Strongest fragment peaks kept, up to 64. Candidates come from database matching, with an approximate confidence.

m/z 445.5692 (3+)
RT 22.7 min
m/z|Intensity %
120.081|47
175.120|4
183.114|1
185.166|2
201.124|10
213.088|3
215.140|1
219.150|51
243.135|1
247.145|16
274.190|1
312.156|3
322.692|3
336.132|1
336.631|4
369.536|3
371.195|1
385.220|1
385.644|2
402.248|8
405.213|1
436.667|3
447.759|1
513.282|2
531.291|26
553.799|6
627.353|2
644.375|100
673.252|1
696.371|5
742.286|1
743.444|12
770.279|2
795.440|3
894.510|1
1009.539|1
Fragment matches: 201.124 [a2] | 553.799 [y9++] | 696.371 [y5] | 175.120 [y1] | 795.440 [y6] | 369.536 [y9+++] | 447.759 [y7++] | 1009.539 [y8] | 405.213 [y3] | 894.510 [y7]
Peptide call: DLPDVVYKTER 90%
Theoretical neutral mass: 1333.6878 Da | Matched intensity: 11% | Bond coverage: 7 of 10 | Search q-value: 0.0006 | Order taken from the database: D1-L2, Y7-K8, T9-E10

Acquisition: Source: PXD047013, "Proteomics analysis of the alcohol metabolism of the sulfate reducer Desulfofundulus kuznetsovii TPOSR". The specimen is from Desulfofundulus sp. TPOSR. Conditions of this sample: strain: TPOSR (DSM 110707); genome: GCF_011393055.1; material: cells; treatment: lactate (20 mM) as electron donor; time: mid-exponential phase. Proteins were digested with trypsin. Fragmentation: HCD; instrument: Orbitrap Exploris 480.